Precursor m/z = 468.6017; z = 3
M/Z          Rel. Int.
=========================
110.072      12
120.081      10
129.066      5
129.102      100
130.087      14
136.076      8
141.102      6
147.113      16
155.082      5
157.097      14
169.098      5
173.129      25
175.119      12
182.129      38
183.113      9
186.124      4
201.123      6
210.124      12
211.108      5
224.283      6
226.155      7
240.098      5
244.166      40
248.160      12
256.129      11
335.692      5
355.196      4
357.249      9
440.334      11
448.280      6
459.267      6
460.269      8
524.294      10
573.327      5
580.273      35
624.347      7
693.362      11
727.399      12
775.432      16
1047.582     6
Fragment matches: 147.113 is y1, 248.160 is y2, 448.280 is y4, 775.432 is y8, 1047.582 is y10, 524.294 is y10^2, 624.347 is y12^2, 157.097 is b2, 130.087 is y1-17, 129.102 is a2
Putative peptide: GVSLSK[Carbamidomethyl]GGNVSLTK 0.40
Measured neutral mass: 1402.783 Da

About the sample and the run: This one is from Streptomyces peucetius subsp. caesius. Digestion protease: trypsin. Acquired on Q Exactive HF with HCD.